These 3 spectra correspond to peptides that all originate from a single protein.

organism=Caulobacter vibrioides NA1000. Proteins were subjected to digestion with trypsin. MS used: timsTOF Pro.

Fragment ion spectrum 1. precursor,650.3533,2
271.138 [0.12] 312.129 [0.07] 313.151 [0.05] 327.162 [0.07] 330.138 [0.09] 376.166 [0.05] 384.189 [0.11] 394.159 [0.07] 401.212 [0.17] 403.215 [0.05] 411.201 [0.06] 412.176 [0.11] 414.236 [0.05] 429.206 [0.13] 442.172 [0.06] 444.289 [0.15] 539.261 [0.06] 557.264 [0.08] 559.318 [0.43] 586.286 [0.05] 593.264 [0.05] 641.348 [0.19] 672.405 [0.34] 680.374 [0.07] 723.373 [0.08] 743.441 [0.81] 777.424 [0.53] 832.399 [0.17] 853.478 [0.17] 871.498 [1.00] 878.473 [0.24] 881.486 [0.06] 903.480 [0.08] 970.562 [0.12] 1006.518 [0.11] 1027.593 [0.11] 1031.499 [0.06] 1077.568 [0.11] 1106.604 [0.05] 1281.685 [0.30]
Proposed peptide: GTNGVQALDLVGR
Certainty: 99%
Other candidates: none found
Fragment ions:
- internal NGV, 271.138
- b4-H2O, 312.129
- b4, 330.138
- a5, 401.212
- b5-H2O, 411.201
- b5-NH3, 412.176
- b5, 429.206
- y4, 444.289
- b6-H2O, 539.261
- b6, 557.264
- y5, 559.318
- precursor-H2O++, 641.348
- y6, 672.405
- b8-H2O, 723.373
- y7, 743.441
- y8-H2O, 853.478
- y8, 871.498
- y9, 970.562
- y10, 1027.593

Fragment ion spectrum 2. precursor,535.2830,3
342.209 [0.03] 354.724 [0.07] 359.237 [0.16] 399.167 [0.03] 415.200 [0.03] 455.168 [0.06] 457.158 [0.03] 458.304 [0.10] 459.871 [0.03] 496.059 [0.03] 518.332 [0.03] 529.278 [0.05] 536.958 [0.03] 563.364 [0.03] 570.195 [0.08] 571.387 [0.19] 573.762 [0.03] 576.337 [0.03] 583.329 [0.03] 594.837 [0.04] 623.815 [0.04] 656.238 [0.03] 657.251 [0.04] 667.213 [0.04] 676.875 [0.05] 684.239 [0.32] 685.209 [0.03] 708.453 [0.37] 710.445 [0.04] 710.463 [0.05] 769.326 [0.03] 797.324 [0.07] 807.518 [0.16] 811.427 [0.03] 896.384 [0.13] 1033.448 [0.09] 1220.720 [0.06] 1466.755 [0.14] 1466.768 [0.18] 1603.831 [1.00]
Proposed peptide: HDMADNIVHLVLAR
Certainty: 99%
Other candidates: none found
Fragment ions:
- y3-NH3, 342.209
- y6++, 354.724
- y3, 359.237
- b7++, 399.167
- b4, 455.168
- y4, 458.304
- precursor-H2O+++, 529.278
- b5, 570.195
- y5, 571.387
- b10++, 573.762
- a6, 656.238
- b6-NH3, 667.213
- b6, 684.239
- y6, 708.453
- a7, 769.326
- b7, 797.324
- y7, 807.518
- b8, 896.384
- b9, 1033.448
- y11, 1220.720
- y13, 1466.768
- precursor, 1603.831

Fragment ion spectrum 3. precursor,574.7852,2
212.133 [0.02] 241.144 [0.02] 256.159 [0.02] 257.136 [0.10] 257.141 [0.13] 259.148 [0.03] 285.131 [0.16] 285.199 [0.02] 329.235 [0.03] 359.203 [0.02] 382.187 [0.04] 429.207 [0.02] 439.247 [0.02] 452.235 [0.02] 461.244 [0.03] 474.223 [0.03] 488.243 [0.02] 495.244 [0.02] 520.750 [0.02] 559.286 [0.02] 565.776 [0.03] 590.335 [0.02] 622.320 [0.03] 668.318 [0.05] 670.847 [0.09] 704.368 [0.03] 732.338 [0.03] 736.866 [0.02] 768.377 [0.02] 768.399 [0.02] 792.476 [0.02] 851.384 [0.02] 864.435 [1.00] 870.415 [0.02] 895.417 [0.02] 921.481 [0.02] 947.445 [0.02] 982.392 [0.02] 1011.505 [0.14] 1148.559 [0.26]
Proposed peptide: HFPVSQFMR
Certainty: 95%
Other candidates: none found
Fragment ions:
- a2, 257.141
- b2, 285.131
- b3, 382.187
- internal PVSQF, 559.286
- precursor-H2O++, 565.776
- y5, 668.318
- y7, 864.435
- y8, 1011.505
- precursor, 1148.559

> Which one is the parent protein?
3-methylmercaptopropionyl-CoA dehydrogenase (CCNA_00078, A0A0H3C3Q3).

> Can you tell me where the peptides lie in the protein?
HDMADNIVHLVLAR (203-216), HFPVSQFMR (425-433), GTNGVQALDLVGR (443-455).

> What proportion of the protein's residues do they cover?
The protein has 597 residues and they cover 36 of them (6%).